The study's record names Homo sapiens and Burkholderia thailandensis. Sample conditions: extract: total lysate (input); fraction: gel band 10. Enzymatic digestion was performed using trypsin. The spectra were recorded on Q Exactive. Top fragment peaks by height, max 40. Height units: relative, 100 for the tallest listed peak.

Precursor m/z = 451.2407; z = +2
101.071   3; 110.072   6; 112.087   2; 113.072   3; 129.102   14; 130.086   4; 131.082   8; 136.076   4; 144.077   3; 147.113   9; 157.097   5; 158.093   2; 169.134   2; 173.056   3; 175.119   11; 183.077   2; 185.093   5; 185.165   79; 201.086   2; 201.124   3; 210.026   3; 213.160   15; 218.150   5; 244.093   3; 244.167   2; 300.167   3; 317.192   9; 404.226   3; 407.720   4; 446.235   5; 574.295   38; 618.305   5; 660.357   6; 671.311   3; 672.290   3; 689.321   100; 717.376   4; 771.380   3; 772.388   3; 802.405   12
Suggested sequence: VIDGAEAAR
Conf.: 0.99
Other contenders: none
PTMs: none
Calculated monoisotopic mass: 900.4665 Da
Intensity explained: 74%
Bond coverage: 6 of 8
Protein match: Acetyltransferase component of pyruvate dehydrogenase complex (aceF, A0AAW9CXI1)
Protein positions: 524-532
Precursor neutral mass: 900.467 Da
Interpreted peaks:
101.071   3 <none>; 110.072   6 <none>; 112.087   2 <imm R-NH3>; 113.072   3 <none>; 129.102   14 <none>; 130.086   4 <none>; 131.082   8 <none>; 136.076   4 <none>; 144.077   3 <none>; 147.113   9 <none>; 157.097   5 <none>; 158.093   2 <y1-NH3>; 169.134   2 <none>; 173.056   3 <internal DG>; 175.119   11 <y1>; 183.077   2 <internal AE-H2O>; 185.093   5 <none>; 185.165   79 <a2>; 201.086   2 <internal AE>; 201.124   3 <none>; 210.026   3 <none>; 213.160   15 <b2>; 218.150   5 <none>; 244.093   3 <internal DGA>; 244.167   2 <none>; 300.167   3 <y3-NH3>; 317.192   9 <y3>; 404.226   3 <none>; 407.720   4 <none>; 446.235   5 <y4>; 574.295   38 <y6>; 618.305   5 <none>; 660.357   6 <none>; 671.311   3 <y7-H2O>; 672.290   3 <y7-NH3>; 689.321   100 <y7>; 717.376   4 <none>; 771.380   3 <none>; 772.388   3 <none>; 802.405   12 <y8>